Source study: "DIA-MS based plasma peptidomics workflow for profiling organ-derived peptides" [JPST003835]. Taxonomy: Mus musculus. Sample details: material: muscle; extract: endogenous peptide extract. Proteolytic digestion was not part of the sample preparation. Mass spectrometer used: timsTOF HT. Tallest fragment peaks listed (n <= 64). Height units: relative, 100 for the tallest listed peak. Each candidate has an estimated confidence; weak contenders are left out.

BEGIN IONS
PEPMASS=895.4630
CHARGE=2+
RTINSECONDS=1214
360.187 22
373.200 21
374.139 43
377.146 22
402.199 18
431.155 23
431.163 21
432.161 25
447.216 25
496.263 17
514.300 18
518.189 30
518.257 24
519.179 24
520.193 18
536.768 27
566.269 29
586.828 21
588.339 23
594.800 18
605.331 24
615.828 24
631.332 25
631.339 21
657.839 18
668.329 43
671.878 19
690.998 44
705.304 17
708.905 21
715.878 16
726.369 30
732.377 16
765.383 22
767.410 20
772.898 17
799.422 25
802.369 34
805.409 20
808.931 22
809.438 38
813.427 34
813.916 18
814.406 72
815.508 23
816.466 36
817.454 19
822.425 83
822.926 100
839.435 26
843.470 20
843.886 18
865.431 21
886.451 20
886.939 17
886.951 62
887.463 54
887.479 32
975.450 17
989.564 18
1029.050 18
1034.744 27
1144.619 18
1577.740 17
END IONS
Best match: [Acetyl]-AEMGSKGVTAGKIASNVQ (0.99)
Mods: acetylation on the N-terminus
Molecular formula: C74H128N22O27S
Error: +4.2 ppm
Explained intensity: 41%
Bonds covered: 13 of 17
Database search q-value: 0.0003
From protein: Myc box-dependent-interacting protein 1 (Bin1, O08539)
Location: 2-19
Precursor neutral mass: 1788.911 Da
Peak assignments:
y3 360.187
y4 447.216
y5 518.257
y6 631.339
y8 816.466
y9 887.479
y12 1144.619
y15^2+ 708.905
b3 374.139
b4 431.163
b5 518.189
b8 802.369
b15^2+ 715.878
b16^2+ 772.898
b17^2+ 822.425
y8-17 799.422
y14-17^2+ 671.878
b17-18^2+ 813.427
b17-17^2+ 813.916
p-18^2+ 886.451
p-17^2+ 886.951
b17^2+ iso1 822.926